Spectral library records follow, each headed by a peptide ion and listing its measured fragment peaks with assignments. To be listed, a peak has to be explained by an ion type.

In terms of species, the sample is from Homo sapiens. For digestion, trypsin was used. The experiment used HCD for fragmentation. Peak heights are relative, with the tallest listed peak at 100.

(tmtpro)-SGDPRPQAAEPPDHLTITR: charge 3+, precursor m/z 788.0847
- 110.071 (6) <imm(H)>
- 112.087 (2) <imm(R-NH3)>
- 175.119 (8) <y1>
- 195.112 (2) <internal PP>
- 226.118 (4) <internal PQ>
- 254.161 (14) <internal PR>
- 276.166 (2) <y2>
- 305.215 (3) <tag ion>
- 392.247 (2) <b1>
- 449.269 (2) <b2>
- 497.233 (2) <internal PQAAE>
- 525.289 (2) <y9^2>
- 525.790 (3) <y9^2+i>
- 564.295 (85) <b3>
- 621.344 (2) <internal PRPQAA>
- 657.342 (2) <b10^2>
- 696.854 (4) <b11-H2O^2>
- 705.860 (4) <b11^2>
- 740.439 (34) <y6>
- 773.402 (2) <y14^2>
- 800.416 (2) <b5-NH3>
- 811.907 (3) <b13^2>
- 890.976 (5) <y16-H2O^2>
- 891.470 (8) <y16-NH3^2>
- 899.979 (100) <y16^2>
- 952.522 (2) <y8>
- 1032.551 (3) <y9-NH3>
- 1049.572 (19) <y9>
- 1178.607 (2) <y10>
- 1249.650 (2) <y11>
- 1320.690 (2) <y12>
- 1545.797 (11) <y14>
Posterior probability: 0.99

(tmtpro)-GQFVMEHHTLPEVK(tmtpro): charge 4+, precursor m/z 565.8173
- 110.071 (73) <imm(H)>
- 120.081 (59) <imm(F)>
- 199.107 (22) <internal PE-CO>
- 221.104 (6) <internal HT-H2O>
- 227.102 (29) <internal PE>
- 239.114 (7) <internal HT>
- 305.215 (19) <tag ion>
- 388.746 (10) <y4^2>
- 398.150 (5) <internal MEH>
- 451.321 (100) <y1>
- 462.303 (6) <a2>
- 490.296 (36) <b2>
- 550.390 (44) <y2>
- 635.820 (14) <b8^2>
- 636.325 (15) <b8^2+i>
- 637.364 (32) <b3>
- 661.425 (5) <y3-H2O>
- 677.339 (24) <b9-H2O^2>
- 677.840 (31) <b9-H2O^2+i>
- 679.432 (17) <y3>
- 686.344 (12) <b9^2>
- 686.845 (14) <b9^2+i>
- 734.380 (10) <b10-NH3^2>
- 736.432 (18) <b4>
- 776.483 (20) <y4>
- 867.469 (8) <b5>
- 996.515 (24) <b6>
- 1133.572 (13) <b7>
Posterior probability: 0.99

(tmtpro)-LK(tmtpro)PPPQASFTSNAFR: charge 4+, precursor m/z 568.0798
- 120.081 (20) <imm(F)>
- 158.092 (2) <y1-NH3>
- 175.119 (7) <y1>
- 195.113 (2) <internal PP>
- 226.118 (2) <internal PQ>
- 305.160 (2) <y2-NH3>
- 305.215 (7) <tag ion>
- 323.171 (3) <internal PPQ>
- 390.305 (2) <a1>
- 393.224 (2) <y3>
- 418.299 (6) <b1>
- 420.221 (4) <internal PPPQ>
- 425.804 (100) <b2^2>
- 474.331 (8) <b3^2>
- 507.267 (3) <y4>
- 594.297 (11) <y5>
- 635.412 (5) <b6^2>
- 670.931 (2) <b7^2>
- 695.345 (15) <y6>
- 705.443 (2) <b8-H2O^2>
- 705.934 (2) <b8-NH3^2>
- 714.445 (2) <b8^2>
- 842.413 (7) <y7>
- 850.600 (4) <b2>
- 929.446 (8) <y8>
- 982.472 (2) <y9-H2O>
- 1000.481 (7) <y9>
Posterior probability: 0.99

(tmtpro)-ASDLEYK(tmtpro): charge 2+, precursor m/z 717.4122
- 136.076 (5) <imm(Y)>
- 305.216 (31) <tag ion>
- 348.259 (14) <a1>
- 376.254 (41) <b1>
- 435.292 (3) <a2>
- 445.191 (4) <internal SDLE>
- 451.322 (52) <y1>
- 463.287 (16) <b2>
- 578.313 (100) <b3>
- 614.385 (68) <y2>
- 663.399 (5) <a4>
- 691.396 (36) <b4>
- 708.408 (6) <prec-H2O^2>
- 725.417 (5) <y3-H2O>
- 743.427 (29) <y3>
- 792.443 (14) <a5>
- 820.439 (94) <b5>
- 856.512 (42) <y4>
- 955.507 (13) <a6>
- 971.546 (10) <y5>
- 983.501 (36) <b6>
- 1058.569 (24) <y6>
Posterior probability: 0.99

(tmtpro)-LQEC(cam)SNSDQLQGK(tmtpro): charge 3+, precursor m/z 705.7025
- 305.215 (32) <tag ion>
- 418.300 (39) <b1>
- 451.319 (59) <y1>
- 508.341 (100) <y2>
- 546.357 (51) <b2>
- 619.372 (27) <y3-NH3>
- 636.397 (24) <y3>
- 675.401 (44) <b3>
- 749.483 (18) <y4>
- 835.426 (14) <b4>
- 922.460 (26) <b5>
- 1036.508 (24) <b6>
- 1238.560 (15) <b8>
Posterior probability: 0.99

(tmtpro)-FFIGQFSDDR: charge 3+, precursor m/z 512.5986
- 112.087 (3) <imm(R-NH3)>
- 120.081 (86) <imm(F)>
- 143.118 (2) <internal IG-CO>
- 157.108 (2) <y1-H2O>
- 158.092 (7) <y1-NH3>
- 171.113 (1) <internal IG>
- 175.071 (2) <internal SD-CO>
- 175.119 (40) <y1>
- 186.087 (14) <internal GQ>
- 203.066 (2) <internal SD>
- 207.113 (2) <internal FS-CO>
- 235.108 (2) <internal FS>
- 273.119 (7) <y2-NH3>
- 290.146 (57) <y2>
- 305.215 (8) <tag ion>
- 318.094 (2) <internal SDD>
- 333.156 (2) <internal GQF>
- 375.164 (4) <y6-H2O^2>
- 388.146 (4) <y3-NH3>
- 405.172 (8) <y3>
- 424.289 (19) <a1>
- 452.284 (89) <b1>
- 474.195 (2) <y4-H2O>
- 475.178 (3) <y4-NH3>
- 492.204 (31) <y4>
- 571.357 (24) <a2>
- 599.352 (100) <b2>
- 621.261 (2) <y5-H2O>
- 622.247 (3) <y5-NH3>
- 639.273 (38) <y5>
- 684.439 (4) <a3>
- 712.435 (14) <b3>
- 749.318 (2) <y6-H2O>
- 750.308 (7) <y6-NH3>
- 767.327 (5) <y6>
- 769.457 (8) <b4>
- 807.326 (8) <y7-NH3>
- 824.352 (31) <y7>
- 869.524 (2) <a5>
- 897.516 (4) <b5>
Posterior probability: 0.99